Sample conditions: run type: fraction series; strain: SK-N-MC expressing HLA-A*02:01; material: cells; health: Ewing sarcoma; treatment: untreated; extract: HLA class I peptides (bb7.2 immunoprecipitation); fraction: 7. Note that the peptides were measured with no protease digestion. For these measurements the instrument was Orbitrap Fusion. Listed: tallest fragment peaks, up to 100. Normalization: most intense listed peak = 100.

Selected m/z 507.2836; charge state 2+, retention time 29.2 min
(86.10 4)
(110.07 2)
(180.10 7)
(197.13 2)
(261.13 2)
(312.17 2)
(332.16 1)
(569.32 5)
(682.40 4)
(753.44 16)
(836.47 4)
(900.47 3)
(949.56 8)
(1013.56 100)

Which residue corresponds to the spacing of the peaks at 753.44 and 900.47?
The residue mass of methionine (M) with oxidation is 147.04, which matches the gap of 147.03.

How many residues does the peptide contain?
The peptide has 9 residues.

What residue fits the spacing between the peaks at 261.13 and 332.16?
A difference of 71.03 is observed; it matches alanine (A), residue mass 71.04.

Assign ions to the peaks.
312.17: y3 | 569.32: y5 | 682.40: y6 | 753.44: y7 | 900.47: y8 | 261.13: b2 | 332.16: b3 | 836.47: y8-CH4SO | 197.13: b2-CH4SO | 1013.56: precursor | 86.10: imm. L/I | 110.07: imm. H

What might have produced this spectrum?
LM(ox)AITRHGV, very strong, 99%